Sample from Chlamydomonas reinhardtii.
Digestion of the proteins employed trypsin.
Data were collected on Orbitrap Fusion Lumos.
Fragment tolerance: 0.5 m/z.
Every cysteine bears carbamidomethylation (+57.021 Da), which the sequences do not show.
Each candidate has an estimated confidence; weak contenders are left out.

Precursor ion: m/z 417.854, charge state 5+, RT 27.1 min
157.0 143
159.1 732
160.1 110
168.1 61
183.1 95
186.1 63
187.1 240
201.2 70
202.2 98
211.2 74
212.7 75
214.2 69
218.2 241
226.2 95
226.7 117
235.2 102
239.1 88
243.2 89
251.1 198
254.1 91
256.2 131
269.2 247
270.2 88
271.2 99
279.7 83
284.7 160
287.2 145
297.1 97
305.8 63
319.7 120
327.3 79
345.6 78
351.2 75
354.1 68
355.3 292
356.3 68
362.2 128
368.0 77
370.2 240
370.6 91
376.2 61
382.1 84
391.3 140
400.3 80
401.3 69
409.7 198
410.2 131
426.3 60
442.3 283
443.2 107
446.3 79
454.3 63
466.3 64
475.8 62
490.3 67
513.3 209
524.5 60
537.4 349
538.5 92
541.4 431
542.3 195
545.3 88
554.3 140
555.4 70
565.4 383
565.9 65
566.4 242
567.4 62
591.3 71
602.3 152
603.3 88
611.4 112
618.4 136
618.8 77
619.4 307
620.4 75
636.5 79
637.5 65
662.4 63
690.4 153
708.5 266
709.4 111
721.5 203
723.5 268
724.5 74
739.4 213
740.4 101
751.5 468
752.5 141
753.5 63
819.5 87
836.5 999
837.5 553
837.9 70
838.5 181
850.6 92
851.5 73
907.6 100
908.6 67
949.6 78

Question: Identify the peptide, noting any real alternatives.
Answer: SVVRVPLVGAGTIPHRVEAK (prob. 0.90)

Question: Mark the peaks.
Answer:
m/z 159.1: a2
m/z 187.1: b2
m/z 201.2: y2-NH3
m/z 218.2: y2
m/z 271.2: b5^2
m/z 319.7: b6^2
m/z 370.2: y6^2 or y10^3
m/z 442.3: b4
m/z 443.2: b4 iso1
m/z 446.3: y4
m/z 454.3: b9^2
m/z 541.4: b5
m/z 542.3: b5 iso1
m/z 554.3: y10^2
m/z 602.3: y5
m/z 618.4: y12^2
m/z 723.5: a7
m/z 739.4: y6
m/z 740.4: y6 iso1
m/z 751.5: b7
m/z 752.5: b7 iso1
m/z 819.5: y7-NH3
m/z 836.5: y7
m/z 837.5: y7 iso1
m/z 850.6: b8
m/z 907.6: b9
m/z 908.6: b9 iso1
m/z 949.6: y8